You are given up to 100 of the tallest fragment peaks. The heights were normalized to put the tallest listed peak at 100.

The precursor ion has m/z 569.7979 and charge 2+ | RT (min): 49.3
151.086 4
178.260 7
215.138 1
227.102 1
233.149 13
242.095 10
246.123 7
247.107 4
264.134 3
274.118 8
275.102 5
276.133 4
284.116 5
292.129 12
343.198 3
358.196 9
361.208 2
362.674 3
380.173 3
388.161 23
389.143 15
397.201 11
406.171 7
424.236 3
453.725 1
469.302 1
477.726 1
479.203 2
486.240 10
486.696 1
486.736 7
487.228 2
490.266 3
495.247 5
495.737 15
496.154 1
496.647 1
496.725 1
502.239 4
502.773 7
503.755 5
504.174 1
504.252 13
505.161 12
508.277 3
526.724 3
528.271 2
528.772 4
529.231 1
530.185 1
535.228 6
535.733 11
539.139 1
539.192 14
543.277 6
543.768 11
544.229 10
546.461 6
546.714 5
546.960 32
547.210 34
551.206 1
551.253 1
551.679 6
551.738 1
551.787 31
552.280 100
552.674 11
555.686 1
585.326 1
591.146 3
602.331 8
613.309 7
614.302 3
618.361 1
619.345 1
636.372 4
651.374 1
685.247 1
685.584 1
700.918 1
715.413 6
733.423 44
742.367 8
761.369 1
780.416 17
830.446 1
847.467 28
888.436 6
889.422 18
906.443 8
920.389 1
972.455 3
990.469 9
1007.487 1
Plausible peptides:
- QYNPKFQTL - 99%
Calculated monoisotopic mass: 1137.5819 Da
Mass error: -0.5 ppm
Share of listed intensity explained: 37%
Bond coverage: 7 of 8
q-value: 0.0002
Precursor neutral mass: 1137.581 Da
Order not shown by the fragments: Q1-Y2
Interpreted peaks:
233.15	y2 +TL
361.21	y3 +Q
508.28	y4 +F
636.37	y5 +K
733.42	y6 +P
847.47	y7 +N
424.24	y7(2+)
292.13	b2 +QY
406.17	b3 +N
906.44	b7
453.73	b7(2+)
1007.49	b8 +T
504.25	b8(2+)
215.14	y2-H2O
343.20	y3-H2O
490.27	y4-H2O
618.36	y5-H2O
619.35	y5-NH3
715.41	y6-H2O
830.45	y7-NH3
274.12	b2-H2O
275.10	b2-NH3
388.16	b3-H2O
389.14	b3-NH3
613.31	b5-H2O
761.37	b6-NH3
888.44	b7-H2O
889.42	b7-NH3
990.47	b8-NH3
495.25	b8-H2O(2+)
495.74	b8-NH3(2+)
264.13	a2
602.33	int PKFQT

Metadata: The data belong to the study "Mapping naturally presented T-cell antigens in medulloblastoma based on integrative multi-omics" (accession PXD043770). Organism: Homo sapiens. These are peptides measured without any protease digest. MS2 spectra: CID, acquired on Orbitrap Fusion Lumos.